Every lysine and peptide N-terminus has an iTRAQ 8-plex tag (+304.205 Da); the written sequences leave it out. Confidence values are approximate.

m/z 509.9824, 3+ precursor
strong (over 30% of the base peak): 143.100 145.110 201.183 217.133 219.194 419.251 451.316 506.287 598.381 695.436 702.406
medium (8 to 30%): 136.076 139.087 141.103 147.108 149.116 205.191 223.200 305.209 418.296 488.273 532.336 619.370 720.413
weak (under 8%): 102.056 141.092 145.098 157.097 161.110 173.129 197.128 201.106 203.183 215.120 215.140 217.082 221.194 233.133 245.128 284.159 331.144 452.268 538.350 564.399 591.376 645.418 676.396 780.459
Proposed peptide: NSITIPFK (almost certain)
Mods: only the fixed ones
Molecular formula: C57[13C]14H118N16[15N]2O18
Theoretical neutral mass: 1526.9282 Da
Precursor error: -1.8 ppm
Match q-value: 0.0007
Precursor neutral mass: 1526.925 Da
Residues the ladder does not order: none
Assignments: {"305.209": "cleaved tag", "419.251": "b1", "451.316": "y1", "488.273": "b2-H2O", "506.287": "b2", "591.376": "a3", "598.381": "y2", "619.370": "b3", "695.436": "y3", "702.406": "b4-H2O", "720.413": "b4"}

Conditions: Sample source (organism): Acanthochromis polyacanthus. Recorded for this sample: material: whole brain; time: juvenile, 5 weeks old; extract: protein, tryptic peptides, SCX fractionated; mixed channels: control and elevated CO2 (short-term, long-term, inter-generational) for sensitive and tolerant parental phenotypes. enzyme=trypsin. The experiment used Q Exactive HF as its mass spectrometer.